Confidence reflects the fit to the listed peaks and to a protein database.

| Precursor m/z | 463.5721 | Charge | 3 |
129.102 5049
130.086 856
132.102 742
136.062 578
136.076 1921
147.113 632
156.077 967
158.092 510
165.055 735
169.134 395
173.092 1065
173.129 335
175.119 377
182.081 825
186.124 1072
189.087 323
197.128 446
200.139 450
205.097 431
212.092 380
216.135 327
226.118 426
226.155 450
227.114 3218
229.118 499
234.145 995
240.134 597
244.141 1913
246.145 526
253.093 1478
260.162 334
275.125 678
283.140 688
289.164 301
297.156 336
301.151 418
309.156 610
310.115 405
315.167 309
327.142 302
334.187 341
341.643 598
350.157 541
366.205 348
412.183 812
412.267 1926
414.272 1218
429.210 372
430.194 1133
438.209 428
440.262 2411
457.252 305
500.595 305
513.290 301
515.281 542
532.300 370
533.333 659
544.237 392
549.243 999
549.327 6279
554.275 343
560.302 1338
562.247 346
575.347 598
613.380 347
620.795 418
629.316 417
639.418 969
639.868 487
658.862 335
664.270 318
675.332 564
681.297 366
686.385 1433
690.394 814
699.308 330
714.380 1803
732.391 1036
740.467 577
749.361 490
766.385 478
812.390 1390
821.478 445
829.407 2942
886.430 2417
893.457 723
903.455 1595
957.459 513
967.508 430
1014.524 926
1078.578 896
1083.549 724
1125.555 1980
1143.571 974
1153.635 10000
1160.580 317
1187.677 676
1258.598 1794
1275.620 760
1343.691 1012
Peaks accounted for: y1 +L (132.102), y2 +N (246.145), y5 +GKE (560.302), y6 +D (675.332), y7 +H (812.390), b2 +SR (244.141), b4 +PV (440.262), b5^2 +H (289.164), b6 +H (714.380), b7 +D (829.407), b8 +G (886.430), b9 +K (1014.524), b10 +E (1143.571), y2-17 (229.118), b2-17 (227.114), b10-18 (1125.555), b11-17^2 (620.795), a4 (412.267), a6 (686.385), internal GKE-18 (297.156), internal DGK (301.151), internal HDG (310.115), internal GKE (315.167), internal PVH (334.187), internal GKEN (429.210), internal DGKE (430.194), internal HDGK (438.209)
Suggested sequence: SRPVHHDGKENL [almost certain, 99%]
Elemental formula: C58H93N21O19; Precursor error: -0.9 ppm; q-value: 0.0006; Cleavage: one end was not made by the enzyme; Stretches of unproven order: S1-R2, P3-V4

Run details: Organism of origin: Caenorhabditis elegans. Conditions of this sample: strain: syp-4::ha(ie29); gfp::cosa-1(meIs8); genotype: HA-tagged SYP-4, GFP-tagged COSA-1; material: meiotic nuclei from germline; time: young adult (48 hours after L1); medium: peptone-enriched nematode growth medium with E. coli OP50; treatment: bait: anti-HA antibody (SYP-4::HA); extract: anti-HA immunoprecipitation, in-gel digestion. Digest: chymotrypsin.